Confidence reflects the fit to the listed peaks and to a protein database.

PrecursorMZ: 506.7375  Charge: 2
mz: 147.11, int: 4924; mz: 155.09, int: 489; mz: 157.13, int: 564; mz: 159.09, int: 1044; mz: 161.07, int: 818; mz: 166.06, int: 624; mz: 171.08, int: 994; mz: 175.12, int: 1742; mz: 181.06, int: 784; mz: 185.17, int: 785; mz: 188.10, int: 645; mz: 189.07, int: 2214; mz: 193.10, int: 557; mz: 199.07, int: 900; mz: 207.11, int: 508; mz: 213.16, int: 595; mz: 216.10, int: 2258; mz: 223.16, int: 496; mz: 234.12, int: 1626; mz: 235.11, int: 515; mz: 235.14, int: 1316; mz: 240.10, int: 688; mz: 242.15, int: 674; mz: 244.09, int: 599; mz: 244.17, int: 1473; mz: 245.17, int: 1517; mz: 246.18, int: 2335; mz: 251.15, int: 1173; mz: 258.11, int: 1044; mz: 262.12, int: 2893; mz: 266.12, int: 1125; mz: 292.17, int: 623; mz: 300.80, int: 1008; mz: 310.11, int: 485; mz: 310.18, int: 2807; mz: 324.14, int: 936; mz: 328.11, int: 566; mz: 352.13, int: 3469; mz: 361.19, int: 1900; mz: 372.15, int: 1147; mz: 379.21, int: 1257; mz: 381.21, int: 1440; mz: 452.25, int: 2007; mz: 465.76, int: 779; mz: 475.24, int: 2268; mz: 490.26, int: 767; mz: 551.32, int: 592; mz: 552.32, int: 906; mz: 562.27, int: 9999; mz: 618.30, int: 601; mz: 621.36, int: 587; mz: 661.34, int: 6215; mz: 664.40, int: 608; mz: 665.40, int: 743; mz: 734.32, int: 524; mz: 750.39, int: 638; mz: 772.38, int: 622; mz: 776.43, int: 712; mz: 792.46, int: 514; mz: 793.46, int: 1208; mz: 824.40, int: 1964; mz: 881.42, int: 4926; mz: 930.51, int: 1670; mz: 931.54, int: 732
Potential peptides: {"MGYVSGWGR": "99%"}
Modifications: none
Elemental formula: C45H65N13O12S
Precursor mass error: +0.8 ppm
Bond coverage: 6 of 8
From protein: Haptoglobin (Hp, P06866)
Location: 219-227
Peak labels: 175.12 y(1) +R, 475.24 y(4) +GWG, 562.27 y(5) +S, 661.34 y(6) +V, 824.40 y(7) +Y, 881.42 y(8) +G, 189.07 b(2) +MG, 352.13 b(3) +Y, 161.07 a(2), 324.14 a(3), 159.09 imm W
Further peaks fit a co-eluting peptide: TNEQIHQLVAAYK [z=3] - 147.11 y(1), 216.10 b(2), 310.18 y(2), 381.21 y(3), 452.25 y(4), 551.32 y(5), 664.40 y(6), 792.46 y(7)

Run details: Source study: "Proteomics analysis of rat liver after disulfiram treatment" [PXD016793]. Sample origin: Rattus norvegicus. Sample details: strain: Sprague-Dawley; material: liver; treatment: disulfiram; dose: 100 mg/kg body weight; medium: standard diet; time: 12 weeks. Proteins were proteolysed with trypsin. Spectra from Q Exactive, fragmentation method HCD.